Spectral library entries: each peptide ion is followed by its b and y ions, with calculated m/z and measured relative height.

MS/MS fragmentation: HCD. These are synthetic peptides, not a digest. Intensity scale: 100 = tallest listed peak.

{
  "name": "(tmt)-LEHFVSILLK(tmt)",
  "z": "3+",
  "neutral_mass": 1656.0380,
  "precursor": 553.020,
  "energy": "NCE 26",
  "msms": [[301.726, 3, "y3++"], [305.182, 21, "b3++"], [358.268, 1, "y4++"], [376.276, 57, "y1"], [378.716, 80, "b4++"], [428.250, 71, "b5++"], [471.766, 83, "b6++"], [489.360, 100, "y2"], [528.308, 32, "b7++"], [584.850, 45, "b8++"], [602.444, 80, "y3"], [609.356, 28, "b3"], [641.392, 9, "b9++"], [715.528, 18, "y4"], [756.424, 9, "b4"], [802.560, 61, "y5"], [855.493, 6, "b5"], [901.628, 12, "y6"], [942.525, 4, "b6"], [1055.609, 3, "b7"], [1168.693, 1, "b8"]]
}

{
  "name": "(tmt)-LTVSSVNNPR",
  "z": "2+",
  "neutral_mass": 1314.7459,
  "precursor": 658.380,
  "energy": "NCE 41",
  "msms": [[175.119, 51, "y1"], [272.172, 92, "y2"], [300.167, 1, "y5++"], [343.254, 100, "b1"], [386.215, 17, "y3"], [387.199, 3, "y7++"], [444.302, 90, "b2"], [487.257, 3, "y9++"], [500.258, 17, "y4"], [543.370, 51, "b3"], [599.326, 11, "y5"], [630.402, 60, "b4"], [686.358, 24, "y6"], [717.434, 93, "b5"], [773.390, 53, "y7"], [816.503, 38, "b6"], [872.458, 43, "y8"], [930.546, 51, "b7"], [973.506, 90, "y9"], [1044.589, 19, "b8"]]
}

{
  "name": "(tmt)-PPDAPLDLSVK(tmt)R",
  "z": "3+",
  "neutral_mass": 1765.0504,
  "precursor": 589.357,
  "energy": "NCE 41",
  "msms": [[175.119, 25, "y1"], [266.692, 1, "y2++"], [316.226, 2, "y3++"], [327.223, 3, "b1"], [359.742, 4, "y4++"], [416.284, 100, "y5++"], [473.798, 3, "y6++"], [532.377, 2, "y2"], [539.303, 68, "b3"], [578.866, 15, "y8++"], [610.340, 49, "b4"], [614.385, 47, "y9++"], [631.445, 3, "y3"], [671.898, 5, "y10++"], [707.393, 2, "b5"], [718.477, 7, "y4"], [720.425, 20, "y11++"], [796.477, 7, "b11++"], [820.477, 4, "b6"], [831.561, 22, "y5"], [935.504, 34, "b7"], [946.588, 7, "y6"], [1048.588, 1, "b8"], [1059.672, 4, "y7"], [1135.620, 2, "b9"], [1156.725, 23, "y8"], [1227.762, 15, "y9"], [1234.688, 1, "b10"], [1342.789, 4, "y10"], [1439.842, 21, "y11"]]
}

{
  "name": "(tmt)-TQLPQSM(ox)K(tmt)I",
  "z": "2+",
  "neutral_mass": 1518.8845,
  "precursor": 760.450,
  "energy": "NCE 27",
  "msms": [[331.218, 17, "b1"], [459.276, 33, "b2"], [572.361, 100, "b3"], [694.902, 33, "b8++"], [948.539, 67, "y6"]]
}

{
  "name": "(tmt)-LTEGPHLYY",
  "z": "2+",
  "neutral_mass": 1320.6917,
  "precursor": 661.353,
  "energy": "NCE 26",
  "msms": [[345.145, 3, "y2"], [432.742, 100, "b6++"], [458.229, 1, "y3"], [489.285, 80, "b7++"], [570.816, 51, "b8++"], [573.345, 5, "b3"], [595.287, 1, "y4"], [630.366, 7, "b4"], [727.419, 4, "b5"], [749.362, 2, "y6"], [864.478, 12, "b6"], [977.562, 4, "b7"]]
}

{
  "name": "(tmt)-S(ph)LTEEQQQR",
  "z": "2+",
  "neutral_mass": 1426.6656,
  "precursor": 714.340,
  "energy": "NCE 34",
  "msms": [[175.119, 100, "y1"], [303.178, 13, "y2"], [397.169, 37, "b1"], [431.236, 12, "y3"], [510.253, 2, "b2"], [559.295, 44, "y4"], [688.337, 44, "y5"], [740.343, 11, "b4"], [817.380, 20, "y6"], [869.385, 13, "b5"], [918.428, 35, "y7"], [997.444, 12, "b6"], [1031.512, 36, "y8"], [1125.503, 10, "b7"], [1253.561, 4, "b8"]]
}

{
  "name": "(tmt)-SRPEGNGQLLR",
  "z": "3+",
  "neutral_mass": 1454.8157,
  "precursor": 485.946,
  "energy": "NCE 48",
  "msms": [[175.119, 100, "y1"], [237.155, 8, "b2++"], [288.203, 20, "y2"], [317.202, 16, "b1"], [350.203, 13, "b4++"], [350.709, 4, "y6++"], [378.714, 6, "b5++"], [379.219, 2, "y7++"], [401.287, 17, "y3"], [435.735, 16, "b6++"], [464.246, 30, "b7++"], [492.267, 1, "y9++"], [528.275, 29, "b8++"], [529.346, 4, "y4"], [570.356, 1, "b3"], [584.817, 1, "b9++"], [586.367, 14, "y5"], [641.359, 1, "b10++"], [699.399, 2, "b4"], [700.410, 6, "y6"], [756.420, 1, "b5"], [757.432, 17, "y7"], [886.474, 6, "y8"], [927.485, 7, "b7"], [983.527, 16, "y9"], [1055.543, 3, "b8"]]
}

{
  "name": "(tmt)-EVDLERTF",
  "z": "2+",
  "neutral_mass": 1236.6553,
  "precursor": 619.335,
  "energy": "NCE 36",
  "msms": [[166.086, 26, "y1"], [267.134, 13, "y2"], [359.213, 18, "b1"], [423.235, 18, "y3"], [458.281, 15, "b2"], [486.272, 25, "b6++"], [536.795, 11, "b7++"], [573.308, 100, "b3"], [665.362, 84, "y5"], [686.392, 36, "b4"], [780.389, 8, "y6"], [815.435, 34, "b5"], [879.457, 52, "y7"]]
}

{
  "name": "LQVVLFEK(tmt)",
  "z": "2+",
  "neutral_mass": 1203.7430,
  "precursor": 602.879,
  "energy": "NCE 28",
  "msms": [[242.150, 87, "b2"], [341.218, 71, "b3"], [376.276, 27, "y1"], [383.239, 3, "y4++"], [440.287, 33, "b4"], [482.307, 4, "y6++"], [505.318, 44, "y2"], [553.371, 13, "b5"], [652.387, 100, "y3"], [700.439, 4, "b6"], [765.471, 78, "y4"], [829.482, 1, "b7"], [864.539, 46, "y5"], [963.608, 35, "y6"]]
}

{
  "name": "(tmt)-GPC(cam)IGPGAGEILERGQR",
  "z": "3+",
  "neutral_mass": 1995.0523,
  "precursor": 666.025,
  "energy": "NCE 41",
  "msms": [[175.119, 61, "y1"], [258.654, 36, "y4++"], [287.192, 43, "b1"], [303.178, 6, "y2"], [323.175, 3, "y5++"], [360.199, 36, "y3"], [379.717, 4, "y6++"], [384.244, 5, "b2"], [436.259, 34, "y7++"], [529.291, 3, "y9++"], [544.275, 100, "b3"], [564.810, 6, "y10++"], [593.320, 3, "y11++"], [641.847, 23, "y12++"], [645.343, 6, "y5"], [657.359, 43, "b4"], [670.357, 32, "y13++"], [714.381, 83, "b5"], [726.900, 14, "y14++"], [758.427, 6, "y6"], [806.915, 7, "y15++"], [818.938, 3, "b14++"], [847.448, 4, "b15++"], [855.441, 28, "y16++"], [868.455, 13, "b7"], [871.511, 5, "y7"], [911.478, 18, "b16++"], [939.492, 5, "b8"], [996.513, 5, "b9"], [1057.575, 5, "y9"], [1125.556, 19, "b10"], [1185.633, 5, "y11"], [1238.640, 2, "b11"], [1282.686, 4, "y12"], [1339.708, 6, "y13"]]
}

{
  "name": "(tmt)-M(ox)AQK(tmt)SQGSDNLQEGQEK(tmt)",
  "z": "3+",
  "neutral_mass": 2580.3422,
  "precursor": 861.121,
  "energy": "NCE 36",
  "msms": [[376.276, 64, "y1"], [377.206, 14, "b1"], [448.243, 4, "b2"], [467.283, 6, "b4++"], [505.318, 34, "y2"], [510.799, 4, "b5++"], [574.829, 9, "b6++"], [576.301, 3, "b3"], [603.339, 4, "b7++"], [633.377, 16, "y3"], [646.855, 4, "b8++"], [690.398, 100, "y4"], [704.369, 44, "b9++"], [761.390, 33, "b10++"], [817.932, 16, "b11++"], [819.441, 85, "y5"], [881.962, 17, "b12++"], [946.483, 13, "b13++"], [947.500, 61, "y6"], [974.994, 4, "b14++"], [1003.531, 11, "y14++"], [1060.584, 17, "y7"], [1067.561, 10, "y15++"], [1103.079, 27, "y16++"], [1174.627, 63, "y8"], [1289.653, 10, "y9"], [1376.686, 5, "y10"], [1433.707, 14, "y11"], [1648.798, 6, "y13"]]
}

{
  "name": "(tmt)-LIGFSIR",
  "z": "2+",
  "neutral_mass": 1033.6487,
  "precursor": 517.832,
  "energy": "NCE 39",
  "msms": [[175.119, 100, "y1"], [288.203, 8, "y2"], [343.254, 47, "b1"], [375.235, 5, "y3"], [456.338, 20, "b2"], [513.360, 36, "b3"], [522.303, 3, "y4"], [579.325, 21, "y5"], [660.428, 34, "b4"], [692.409, 31, "y6"], [747.460, 53, "b5"], [860.544, 10, "b6"]]
}

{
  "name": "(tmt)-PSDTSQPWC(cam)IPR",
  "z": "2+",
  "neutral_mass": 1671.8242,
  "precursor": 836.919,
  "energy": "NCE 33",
  "msms": [[175.119, 10, "y1"], [272.172, 40, "y2"], [385.256, 10, "y3"], [529.282, 100, "b3"], [717.362, 10, "b5"], [845.420, 70, "b6"], [1043.509, 20, "y8"], [1144.557, 50, "y9"], [1288.583, 10, "b9"]]
}